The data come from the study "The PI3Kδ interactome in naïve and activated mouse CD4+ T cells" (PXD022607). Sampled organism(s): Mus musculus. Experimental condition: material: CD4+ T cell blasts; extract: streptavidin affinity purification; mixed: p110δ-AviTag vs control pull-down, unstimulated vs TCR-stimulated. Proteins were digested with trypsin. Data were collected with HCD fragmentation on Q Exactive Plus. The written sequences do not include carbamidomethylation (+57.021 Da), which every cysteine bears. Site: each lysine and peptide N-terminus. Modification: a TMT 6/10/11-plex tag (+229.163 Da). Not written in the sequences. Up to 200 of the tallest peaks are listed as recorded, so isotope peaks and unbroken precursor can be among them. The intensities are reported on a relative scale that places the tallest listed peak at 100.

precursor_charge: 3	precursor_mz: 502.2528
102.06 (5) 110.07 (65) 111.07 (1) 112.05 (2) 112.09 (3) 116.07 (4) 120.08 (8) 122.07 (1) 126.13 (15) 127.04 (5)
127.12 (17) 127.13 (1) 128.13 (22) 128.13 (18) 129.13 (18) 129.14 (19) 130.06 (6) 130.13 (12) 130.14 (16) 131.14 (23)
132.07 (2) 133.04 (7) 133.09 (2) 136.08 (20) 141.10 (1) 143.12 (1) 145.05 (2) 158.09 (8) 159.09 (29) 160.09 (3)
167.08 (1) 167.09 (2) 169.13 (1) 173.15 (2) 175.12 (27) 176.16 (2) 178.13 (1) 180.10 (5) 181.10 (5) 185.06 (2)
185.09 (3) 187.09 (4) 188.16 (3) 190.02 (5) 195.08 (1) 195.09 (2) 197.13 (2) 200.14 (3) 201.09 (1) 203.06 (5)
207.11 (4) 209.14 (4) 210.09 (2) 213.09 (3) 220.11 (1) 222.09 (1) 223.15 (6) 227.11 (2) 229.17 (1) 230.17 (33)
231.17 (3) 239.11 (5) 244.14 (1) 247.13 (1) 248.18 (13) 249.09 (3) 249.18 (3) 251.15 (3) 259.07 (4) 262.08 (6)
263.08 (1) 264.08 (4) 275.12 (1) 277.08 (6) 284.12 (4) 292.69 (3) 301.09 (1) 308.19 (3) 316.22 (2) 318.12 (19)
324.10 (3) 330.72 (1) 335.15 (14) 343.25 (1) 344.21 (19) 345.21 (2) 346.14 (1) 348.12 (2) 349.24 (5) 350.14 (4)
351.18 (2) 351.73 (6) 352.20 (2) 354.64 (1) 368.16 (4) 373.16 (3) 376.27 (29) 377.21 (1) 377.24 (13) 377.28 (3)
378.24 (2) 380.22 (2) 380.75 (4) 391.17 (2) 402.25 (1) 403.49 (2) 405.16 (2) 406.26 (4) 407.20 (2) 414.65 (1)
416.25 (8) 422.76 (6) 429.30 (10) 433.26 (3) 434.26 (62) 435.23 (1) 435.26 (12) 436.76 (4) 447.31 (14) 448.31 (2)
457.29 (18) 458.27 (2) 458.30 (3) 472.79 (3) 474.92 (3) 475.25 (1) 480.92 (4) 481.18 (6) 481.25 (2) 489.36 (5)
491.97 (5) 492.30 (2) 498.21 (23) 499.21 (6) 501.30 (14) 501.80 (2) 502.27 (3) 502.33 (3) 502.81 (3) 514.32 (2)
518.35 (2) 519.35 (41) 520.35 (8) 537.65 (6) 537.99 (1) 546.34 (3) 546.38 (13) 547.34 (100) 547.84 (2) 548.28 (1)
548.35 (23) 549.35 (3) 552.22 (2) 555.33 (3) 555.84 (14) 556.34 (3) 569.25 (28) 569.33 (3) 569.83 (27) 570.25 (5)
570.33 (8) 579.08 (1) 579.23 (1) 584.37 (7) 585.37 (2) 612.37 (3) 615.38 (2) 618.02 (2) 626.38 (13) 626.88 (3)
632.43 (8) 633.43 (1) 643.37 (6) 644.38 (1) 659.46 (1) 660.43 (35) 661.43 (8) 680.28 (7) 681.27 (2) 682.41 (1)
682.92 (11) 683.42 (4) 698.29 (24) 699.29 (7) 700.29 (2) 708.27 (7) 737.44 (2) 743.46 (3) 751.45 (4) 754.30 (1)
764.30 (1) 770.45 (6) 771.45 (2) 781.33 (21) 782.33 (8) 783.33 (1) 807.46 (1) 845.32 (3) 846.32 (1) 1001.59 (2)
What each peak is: y1 +R 175.12, y2 +C 335.15, y3 +Y 498.21, y4 +A 569.25, y5 +E 698.29, y6 +M(ox) 845.32, b1 +F 377.24, b2 +G 434.26, b3 +L 547.34, b4 +I 660.43, b5 +M(ox) 807.46, y1-NH3 158.09, y2-NH3 318.12, y3-NH3 481.18, y4-NH3 552.22, y5-H2O 680.28, y6-CH4SO 781.33, y6-NH3++ 414.65, b2-H2O 416.25, b5-CH4SO 743.46, a1 349.24, a2 406.26, a3 519.35, a4 632.43, prec-CH4SO+++ 480.92, internal-EA 201.09, internal-M(ox)E-CO 249.09, internal-M(ox)E-H2O 259.07, internal-M(ox)E 277.08, internal-YC 324.10, internal-M(ox)EA 348.12, immonium E 102.06, immonium R-NH3 112.09, immonium F 120.08, immonium C(cam) 133.04, immonium Y 136.08, whole tag 230.17, tag reporter 126.13, tag reporter 127.12, tag reporter 127.13, tag reporter 128.13, tag reporter 128.13, tag reporter 129.13, tag reporter 129.14, tag reporter 130.13, tag reporter 130.14, tag reporter 131.14, whole tag isotope 231.17, b1 isotope 378.24, b2 isotope 435.26, prec-CH4SO+++ isotope 481.25, y3 isotope 499.21, a3 isotope 520.35, b3 isotope 548.35, b3 2nd isotope 549.35, y4 isotope 570.25, a4 isotope 633.43, b4 isotope 661.43, y5 isotope 699.29, y5 2nd isotope 700.29, y6-CH4SO isotope 782.33, y6 isotope 846.32
Best hit: FGLIM(ox)EAYCR
Confidence: 99%
Could also be: none in contention
Modified residues: oxidation on M5 | Calculated mass: 1503.7417 Da | Precursor mass error: -3.4 ppm | Explained intensity: 56% | Precursor neutral mass: 1503.737 Da | Order not fixed by the main ion series: none